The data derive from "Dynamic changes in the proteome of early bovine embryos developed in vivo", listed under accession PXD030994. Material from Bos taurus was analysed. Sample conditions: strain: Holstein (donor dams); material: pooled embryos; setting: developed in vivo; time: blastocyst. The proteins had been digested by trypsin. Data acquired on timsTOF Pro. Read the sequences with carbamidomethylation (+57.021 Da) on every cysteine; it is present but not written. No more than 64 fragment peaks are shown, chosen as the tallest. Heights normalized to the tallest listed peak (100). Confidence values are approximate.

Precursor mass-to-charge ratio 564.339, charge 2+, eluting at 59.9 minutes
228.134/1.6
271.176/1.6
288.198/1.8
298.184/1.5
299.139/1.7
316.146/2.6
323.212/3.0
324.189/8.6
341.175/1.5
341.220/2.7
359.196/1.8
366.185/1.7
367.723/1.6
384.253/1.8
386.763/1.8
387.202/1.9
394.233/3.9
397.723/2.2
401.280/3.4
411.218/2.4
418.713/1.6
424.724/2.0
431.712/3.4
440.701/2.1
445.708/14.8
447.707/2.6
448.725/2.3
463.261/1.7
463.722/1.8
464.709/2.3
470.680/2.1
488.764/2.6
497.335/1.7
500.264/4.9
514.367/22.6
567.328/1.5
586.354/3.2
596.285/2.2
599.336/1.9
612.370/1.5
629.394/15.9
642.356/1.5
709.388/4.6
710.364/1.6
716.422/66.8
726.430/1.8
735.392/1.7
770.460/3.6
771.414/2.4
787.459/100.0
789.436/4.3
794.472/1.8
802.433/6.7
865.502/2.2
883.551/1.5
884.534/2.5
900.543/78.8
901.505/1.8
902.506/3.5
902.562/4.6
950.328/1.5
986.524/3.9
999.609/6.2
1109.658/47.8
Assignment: QVIASDLILR - near certain
Modified residues: none
Elemental formula: C50H90N14O15
Calculated mass: 1126.6710 Da
Intensity explained: 66%
Cleavages seen: 8 of 9
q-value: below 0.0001
Organism: Bos taurus
Identified fragments:
mz,ion
228.13,b(2)
271.18,y(2)-NH3
288.20,y(2)
316.15,internal SDL
324.19,b(3)-NH3
341.22,b(3)
384.25,y(3)-NH3
394.23,y(7)++
401.28,y(3)
497.34,y(4)-NH3
514.37,y(4)
612.37,y(5)-NH3
629.39,y(5)
709.39,b(7)-H2O
710.36,b(7)-NH3
716.42,y(6)
787.46,y(7)
900.54,y(8)
999.61,y(9)